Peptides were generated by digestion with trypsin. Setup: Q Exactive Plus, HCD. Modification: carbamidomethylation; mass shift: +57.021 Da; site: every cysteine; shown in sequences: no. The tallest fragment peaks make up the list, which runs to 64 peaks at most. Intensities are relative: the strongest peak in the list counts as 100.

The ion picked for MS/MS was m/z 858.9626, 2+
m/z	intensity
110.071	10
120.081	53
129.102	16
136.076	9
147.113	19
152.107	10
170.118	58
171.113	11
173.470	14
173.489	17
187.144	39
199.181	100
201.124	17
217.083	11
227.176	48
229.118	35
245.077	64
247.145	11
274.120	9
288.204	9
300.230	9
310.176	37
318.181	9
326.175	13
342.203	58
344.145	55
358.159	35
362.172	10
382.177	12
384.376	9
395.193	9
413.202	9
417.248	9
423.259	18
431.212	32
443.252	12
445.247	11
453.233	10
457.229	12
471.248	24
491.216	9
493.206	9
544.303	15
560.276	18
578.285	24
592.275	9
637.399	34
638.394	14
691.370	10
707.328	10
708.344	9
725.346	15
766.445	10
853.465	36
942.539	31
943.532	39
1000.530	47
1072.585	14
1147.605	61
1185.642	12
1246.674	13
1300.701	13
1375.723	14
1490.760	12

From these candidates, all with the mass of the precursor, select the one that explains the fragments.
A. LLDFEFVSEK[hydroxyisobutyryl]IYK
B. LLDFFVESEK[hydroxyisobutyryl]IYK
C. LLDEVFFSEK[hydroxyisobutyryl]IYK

Answer: C, LLDEVFFSEK[hydroxyisobutyryl]IYK. Matched b and y fragment ions: 10 for A, 10 for B and 14 for C.

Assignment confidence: 0.90
Explained peaks: 199.181 (a2+), 245.077 (internal-DE), 1147.605 (y8+), 342.203 (b3+), 344.145 (internal-DEV), 120.081 (Imm-F), 227.176 (b2+), 1000.530 (y7+), 310.176 (y2+), 853.465 (y6+), 358.159 (internal-LDE), 229.118 (internal-LD), 637.399 (y4+), 431.212 (internal-SEK[hydroxyisobutyryl]), 471.248 (b4+), 578.285 (internal-FSEK[hydroxyisobutyryl]), 147.113 (y1+), 423.259 (y3+), 201.124 (internal-LD-CO), 129.102 (y1-H2O+), 544.303 (internal-SEK[hydroxyisobutyryl]I), 1375.723 (y10+), 1246.674 (y9+), 443.252 (a4+), 457.229 (internal-LDEV), 382.177 (internal-FFS), 1490.760 (y11+), 247.145 (internal-VF), 217.083 (internal-SE), 453.233 (b4-H2O+), 766.445 (y5+), 491.216 (internal-DEVF), 136.076 (Imm-Y), 413.202 (internal-SEK[hydroxyisobutyryl]-H2O)